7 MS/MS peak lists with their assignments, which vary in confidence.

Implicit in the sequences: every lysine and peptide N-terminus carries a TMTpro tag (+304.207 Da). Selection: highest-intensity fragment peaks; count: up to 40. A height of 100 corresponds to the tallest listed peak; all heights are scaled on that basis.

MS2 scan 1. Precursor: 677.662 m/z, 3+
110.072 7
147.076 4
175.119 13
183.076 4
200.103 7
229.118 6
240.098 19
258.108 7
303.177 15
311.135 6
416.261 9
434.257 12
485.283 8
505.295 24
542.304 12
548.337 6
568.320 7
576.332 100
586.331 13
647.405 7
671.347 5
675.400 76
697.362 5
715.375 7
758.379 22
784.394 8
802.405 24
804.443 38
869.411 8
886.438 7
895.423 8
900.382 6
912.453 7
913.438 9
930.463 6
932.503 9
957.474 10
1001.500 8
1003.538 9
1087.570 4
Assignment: EAAVEQAQSETS(+79.97)LGAR (confidence 0.95); else EAAVEQAQSET(+79.97)SLGAR (confidence 0.05)
The doubt is over which residue is modified.
Peak assignments for the leading candidate:
576.332	b3
675.400	b4
804.443	b5
505.295	b2
802.405	y8-H3PO4
240.098	EQ-H2O internal
303.177	y3
175.119	y1
586.331	y6-H3PO4
434.257	b1
416.261	y4
1003.538	b7
932.503	b6
1001.500	y10-H3PO4
485.283	y5-H3PO4
715.375	y7-H3PO4
258.108	EQ internal
200.103	QA internal
647.405	a4
548.337	a3
229.118	VE internal
900.382	y8
930.463	y9-H3PO4

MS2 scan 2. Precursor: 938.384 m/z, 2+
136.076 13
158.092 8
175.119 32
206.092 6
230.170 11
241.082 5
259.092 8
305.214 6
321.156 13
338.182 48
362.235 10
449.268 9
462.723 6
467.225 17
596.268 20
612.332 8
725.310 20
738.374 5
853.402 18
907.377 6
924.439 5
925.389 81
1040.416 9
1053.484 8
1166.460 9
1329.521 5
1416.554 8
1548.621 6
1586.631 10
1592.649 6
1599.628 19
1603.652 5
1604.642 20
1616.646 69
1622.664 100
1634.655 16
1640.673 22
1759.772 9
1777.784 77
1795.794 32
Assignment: GSYGS(+79.97)DAEEEEYR (confidence 0.99)
Peak assignments:
925.389	y7
338.182	y2
175.119	y1
725.310	y5
596.268	y4
853.402	b6-H3PO4
467.225	y3
136.076	Y immonium
321.156	y2-NH3
362.235	b1
1040.416	y8
1166.460	y10-H3PO4
449.268	b2
1053.484	b8-H3PO4
158.092	y1-NH3
1416.554	y12-H3PO4
612.332	b3
259.092	EE internal
305.214	intact tag
907.377	y7-H2O
241.082	EE-H2O internal
924.439	b7-H3PO4
738.374	b5-H3PO4
1329.521	y11-H3PO4

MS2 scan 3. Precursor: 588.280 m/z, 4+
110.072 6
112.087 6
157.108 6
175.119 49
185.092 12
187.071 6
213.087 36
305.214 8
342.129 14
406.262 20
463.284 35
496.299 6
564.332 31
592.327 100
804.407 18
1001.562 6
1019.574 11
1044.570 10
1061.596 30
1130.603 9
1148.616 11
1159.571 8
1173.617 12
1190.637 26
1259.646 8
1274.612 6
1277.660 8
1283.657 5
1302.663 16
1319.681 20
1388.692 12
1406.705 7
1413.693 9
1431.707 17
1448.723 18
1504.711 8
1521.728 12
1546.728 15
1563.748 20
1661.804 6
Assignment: TGEPDEEEGTFRS(+79.97)SIRR (confidence 0.40); else TGEPDEEEGTFRSS(+79.97)IRR (confidence 0.40); else TGEPDEEEGT(+79.97)FRSSIRR (confidence 0.20)
The doubt is over which residue is modified.
Peak assignments for the leading candidate:
592.327	b3
175.119	y1
213.087	PD internal
463.284	b2
564.332	a3
1061.596	y9-H3PO4
1190.637	y10-H3PO4
1319.681	y11-H3PO4
1563.748	y13-H3PO4
406.262	b1
804.407	b5
1448.723	y12-H3PO4
342.129	EPD internal
185.092	PD-CO internal
1159.571	y9
305.214	intact tag
157.108	y1-H2O
187.071	GE internal
112.087	R-NH3 immonium

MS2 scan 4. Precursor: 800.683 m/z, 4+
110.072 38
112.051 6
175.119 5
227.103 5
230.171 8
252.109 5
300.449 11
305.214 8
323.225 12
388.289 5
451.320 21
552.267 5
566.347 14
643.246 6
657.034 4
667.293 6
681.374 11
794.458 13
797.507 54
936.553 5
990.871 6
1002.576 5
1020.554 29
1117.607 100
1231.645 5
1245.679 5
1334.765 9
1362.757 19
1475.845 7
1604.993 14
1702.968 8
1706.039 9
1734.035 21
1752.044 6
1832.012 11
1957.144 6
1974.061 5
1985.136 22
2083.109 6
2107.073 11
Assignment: RRPT(+79.97)PASLVILNEHNPPEIDDK (confidence 0.85); else RRPTPAS(+79.97)LVILNEHNPPEIDDK (confidence 0.10)
The doubt is over which residue is modified.
Peak assignments for the leading candidate:
1117.607	y7
797.507	b4-H3PO4
110.072	H immonium
1020.554	y6
1985.136	b15-H3PO4
1734.035	b13-H3PO4
451.320	y1
1362.757	b9
1604.993	b12-H3PO4
566.347	y2
794.458	y4
1832.012	b13
681.374	y3
1334.765	a9
305.214	intact tag
1702.968	b12
1475.845	b10
667.293	PPEIDD internal
2083.109	b15
252.109	HN internal
1245.679	b8-H2O
227.103	PE internal
552.267	PPEID internal
1231.645	y8
657.034	b14³⁺

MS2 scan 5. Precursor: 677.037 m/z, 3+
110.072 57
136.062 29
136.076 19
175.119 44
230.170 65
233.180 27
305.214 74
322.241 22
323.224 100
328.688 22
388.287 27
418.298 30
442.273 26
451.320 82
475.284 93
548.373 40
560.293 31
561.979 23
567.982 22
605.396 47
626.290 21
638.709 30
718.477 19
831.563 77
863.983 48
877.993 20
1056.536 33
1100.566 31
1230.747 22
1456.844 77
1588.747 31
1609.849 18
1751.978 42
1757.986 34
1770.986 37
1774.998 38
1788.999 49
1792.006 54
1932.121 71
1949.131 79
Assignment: TS(+79.97)PEGARDLLGPK (confidence 0.85); else T(+79.97)SPEGARDLLGPK (confidence 0.10)
The doubt is over which residue is modified.
Peak assignments for the leading candidate:
475.284	b2-H3PO4
451.320	y1
831.563	y5
1456.844	y11
305.214	intact tag
605.396	y3
548.373	y2
1100.566	b8-H3PO4
1230.747	y9
626.290	PEGARD internal
718.477	y4

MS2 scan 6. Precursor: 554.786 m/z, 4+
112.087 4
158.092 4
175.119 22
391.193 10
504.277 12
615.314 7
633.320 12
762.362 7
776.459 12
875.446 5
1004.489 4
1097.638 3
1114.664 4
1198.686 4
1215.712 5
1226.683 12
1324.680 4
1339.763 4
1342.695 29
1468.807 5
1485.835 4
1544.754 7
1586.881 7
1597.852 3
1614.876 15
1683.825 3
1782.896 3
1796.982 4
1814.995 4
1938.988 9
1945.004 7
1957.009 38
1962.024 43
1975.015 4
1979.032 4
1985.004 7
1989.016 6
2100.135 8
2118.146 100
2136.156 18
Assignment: LRSDLS(+79.97)RELEEISER (confidence 0.98)
Peak assignments:
1342.695	y11-H3PO4
175.119	y1
1614.876	b11-H3PO4
633.320	y5
504.277	y4
776.459	b4
391.193	y3
762.362	y6
1544.754	y13-H3PO4
615.314	y5-H2O
875.446	y7
1485.835	b10-H3PO4
1004.489	y8
1814.995	b13-H3PO4
112.087	R-NH3 immonium
158.092	y1-NH3
1114.664	b7-H3PO4

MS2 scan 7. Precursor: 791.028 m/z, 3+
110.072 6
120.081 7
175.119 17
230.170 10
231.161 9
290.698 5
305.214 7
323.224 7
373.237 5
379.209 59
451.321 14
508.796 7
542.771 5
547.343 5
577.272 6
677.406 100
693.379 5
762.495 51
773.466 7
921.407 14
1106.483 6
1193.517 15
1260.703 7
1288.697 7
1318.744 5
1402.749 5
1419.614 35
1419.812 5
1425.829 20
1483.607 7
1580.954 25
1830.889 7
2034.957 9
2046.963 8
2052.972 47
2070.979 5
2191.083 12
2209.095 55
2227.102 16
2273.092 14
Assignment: RFS(+79.97)IPESGQGGTEM(+15.99)DGFR (confidence 0.85)
Peak assignments:
677.406	b3-H3PO4
379.209	y3
1419.614	y14-CH4SO
175.119	y1
1193.517	y12-CH4SO
921.407	y9-CH4SO
231.161	b1²⁺
120.081	F immonium
305.214	intact tag
1483.607	y14
508.796	b6-H3PO4²⁺
1288.697	b9-H3PO4
577.272	y5-CH4SO
1106.483	y11-CH4SO
1402.749	b11-H3PO4

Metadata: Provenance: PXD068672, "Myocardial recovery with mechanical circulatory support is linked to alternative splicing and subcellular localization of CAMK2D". Species sampled: Homo sapiens. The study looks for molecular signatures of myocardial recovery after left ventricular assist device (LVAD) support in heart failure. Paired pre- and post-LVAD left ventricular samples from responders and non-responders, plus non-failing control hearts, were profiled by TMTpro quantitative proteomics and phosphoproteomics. SP3 digestion with Lys-C/trypsin, serial TiO2 then Fe-NTA phosphopeptide enrichment, TMTpro labelling, high-pH reversed-phase fractionation into 12 fractions, nanoLC C18 on Q Exactive HF-X, MS2 by HCD. Proteolysis was carried out with trypsin. Data acquired on Q Exactive HF-X. Processing: isotope clusters collapsed and converted to charge 1; other peaks left as measured.